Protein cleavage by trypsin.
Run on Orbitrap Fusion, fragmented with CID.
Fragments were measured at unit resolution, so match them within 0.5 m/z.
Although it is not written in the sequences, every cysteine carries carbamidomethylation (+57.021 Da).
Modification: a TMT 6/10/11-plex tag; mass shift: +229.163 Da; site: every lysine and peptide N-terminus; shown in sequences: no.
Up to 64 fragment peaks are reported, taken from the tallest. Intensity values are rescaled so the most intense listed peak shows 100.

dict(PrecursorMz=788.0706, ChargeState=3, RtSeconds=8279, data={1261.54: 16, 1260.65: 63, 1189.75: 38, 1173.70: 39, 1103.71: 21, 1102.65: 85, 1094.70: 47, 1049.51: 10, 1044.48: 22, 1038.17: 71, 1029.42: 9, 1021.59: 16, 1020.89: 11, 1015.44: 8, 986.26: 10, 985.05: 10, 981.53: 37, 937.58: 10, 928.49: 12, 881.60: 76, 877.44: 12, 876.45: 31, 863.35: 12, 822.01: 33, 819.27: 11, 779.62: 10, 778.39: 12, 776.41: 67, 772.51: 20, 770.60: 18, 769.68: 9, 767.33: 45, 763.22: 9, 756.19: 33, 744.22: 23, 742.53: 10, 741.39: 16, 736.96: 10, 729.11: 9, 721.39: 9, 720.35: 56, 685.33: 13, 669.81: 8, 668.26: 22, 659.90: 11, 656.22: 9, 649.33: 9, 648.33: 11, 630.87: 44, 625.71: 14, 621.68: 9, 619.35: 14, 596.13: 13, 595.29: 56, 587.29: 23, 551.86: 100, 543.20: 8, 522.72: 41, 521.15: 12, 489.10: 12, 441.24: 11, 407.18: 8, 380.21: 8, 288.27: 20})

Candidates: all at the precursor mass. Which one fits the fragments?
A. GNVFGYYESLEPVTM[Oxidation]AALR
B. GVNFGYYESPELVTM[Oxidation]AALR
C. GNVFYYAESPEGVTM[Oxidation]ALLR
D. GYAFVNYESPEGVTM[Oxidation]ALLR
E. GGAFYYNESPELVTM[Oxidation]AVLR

GYAFVNYESPEGVTM[Oxidation]ALLR (D). The b and y ion matches total 3 for A, 2 for B, 16 for C, 19 for D and 3 for E.

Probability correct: 99%
Peaks accounted for: y2 +LR 288.27; y5 +M[Oxidation]AL 619.35; y6 +T 720.35; y8 +GV 876.45; y10 +PE 1102.65; y10^2+ 551.86; y11 +S 1189.75; y11^2+ 595.29; y12^2+ +E 659.90; y13^2+ +Y 741.39; b3 +GYA 521.15; b4 +F 668.26; b5 +V 767.33; b6 +N 881.60; b7 +Y 1044.48; b8 +E 1173.70; b9 +S 1260.65; b9^2+ 630.87; b11^2+ +PE 744.22; b12^2+ +G 772.51; b13^2+ +V 822.01; b16^2+ +TM[Oxidation]A 981.53; b17^2+ +L 1038.17; b18^2+ +L 1094.70; y6 isotope 721.39; y8 isotope 877.44; y10 isotope 1103.71; b9 isotope 1261.54